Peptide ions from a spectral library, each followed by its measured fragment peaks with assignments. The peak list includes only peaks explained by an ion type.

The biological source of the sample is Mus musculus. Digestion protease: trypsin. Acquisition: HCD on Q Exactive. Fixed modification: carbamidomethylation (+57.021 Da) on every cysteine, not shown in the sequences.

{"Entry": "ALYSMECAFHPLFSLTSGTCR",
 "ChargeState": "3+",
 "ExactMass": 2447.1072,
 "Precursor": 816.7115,
 "mzs": [104.054, 110.072, 120.081, 136.076, 157.134, 175.120, 185.128, 215.139, 223.108, 251.102, 285.135, 348.191, 493.219, 580.250, 619.817, 681.300, 794.383, 877.399, 881.407, 932.919, 941.924, 1007.439, 1028.485, 1050.975, 1132.489, 1141.564, 1238.619, 1375.667, 1376.668],
 "intensities": [55, 122, 187, 1000, 627, 49, 311, 52, 108, 109, 72, 58, 48, 57, 67, 121, 57, 98, 128, 56, 125, 90, 51, 188, 127, 55, 667, 55, 73],
 "assignment": ["Imm-M", "Imm-H", "Imm-F", "Imm-Y", "a2", "y1", "b2", "LT internal", "YS-CO internal", "YS internal", "FH internal", "b3", "y4", "y5", "y11^2", "y6", "y7", "y15^2", "y8", "y16-H2O^2", "y16^2", "y17^2", "y9", "y18^2", "y19^2", "y10", "y11", "y12", "y12 13C"]}
Confidence: very high

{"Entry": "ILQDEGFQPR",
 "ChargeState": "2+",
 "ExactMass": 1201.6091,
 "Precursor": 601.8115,
 "mzs": [101.071, 102.055, 120.081, 175.119, 187.071, 199.180, 226.117, 227.175, 242.150, 244.092, 255.145, 272.171, 276.133, 355.233, 357.177, 383.202, 400.230, 479.722, 488.727, 547.298, 604.319, 715.352, 733.362, 848.388, 958.436, 959.421, 976.446, 1089.531],
 "intensities": [227, 46, 187, 122, 53, 1000, 30, 318, 168, 103, 96, 486, 48, 52, 49, 31, 212, 472, 37, 97, 505, 48, 398, 773, 129, 241, 722, 138],
 "assignment": ["Imm-Q", "Imm-E", "Imm-F", "y1", "EG internal", "a2", "QP internal", "b2", "LQ internal", "QD internal", "y2-NH3", "y2", "FQ internal", "b3", "LQD internal", "y3-NH3", "y3", "y8-H2O^2", "y8^2", "y4", "y5", "y6-H2O", "y6", "y7", "y8-H2O", "y8-NH3", "y8", "y9"]}
Confidence: very high